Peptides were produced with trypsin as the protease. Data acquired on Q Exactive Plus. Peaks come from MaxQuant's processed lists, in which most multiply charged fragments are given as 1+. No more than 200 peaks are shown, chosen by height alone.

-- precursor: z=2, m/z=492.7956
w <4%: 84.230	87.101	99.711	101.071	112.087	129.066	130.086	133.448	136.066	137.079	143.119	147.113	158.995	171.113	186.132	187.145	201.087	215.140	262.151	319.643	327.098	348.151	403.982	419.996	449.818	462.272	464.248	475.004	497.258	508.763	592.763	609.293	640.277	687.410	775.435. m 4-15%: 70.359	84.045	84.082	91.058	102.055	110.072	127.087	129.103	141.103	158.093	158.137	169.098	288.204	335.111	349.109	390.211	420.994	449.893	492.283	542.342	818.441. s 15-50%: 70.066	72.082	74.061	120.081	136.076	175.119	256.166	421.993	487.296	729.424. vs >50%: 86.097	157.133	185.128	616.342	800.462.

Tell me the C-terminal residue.
Arginine (R)

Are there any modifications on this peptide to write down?
None.

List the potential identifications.
- ALAIEAQLR, probability 99%

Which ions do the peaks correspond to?
84.045 = Imm-E-H2O, 86.097 = Imm-L/I, 87.101 = Imm-L/I M+1, 101.071 = Imm-Q, 102.055 = Imm-E, 112.087 = Imm-R-NH3, 157.133 = a(2), 158.093 = y(1)-NH3, 158.137 = a(2) M+1, 175.119 = y(1), 185.128 = b(2), 186.132 = b(2) M+1, 201.087 = internal EA, 256.166 = b(3), 288.204 = y(2), 487.296 = y(4), 616.342 = y(5), 729.424 = y(6), 800.462 = y(7)

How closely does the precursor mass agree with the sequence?
Calc. m/z 492.7955, error +0.3 ppm.

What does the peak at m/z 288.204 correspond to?
Assignment for m/z 288.204: y(2), i.e. the last 2 residues (LR), charge 1+.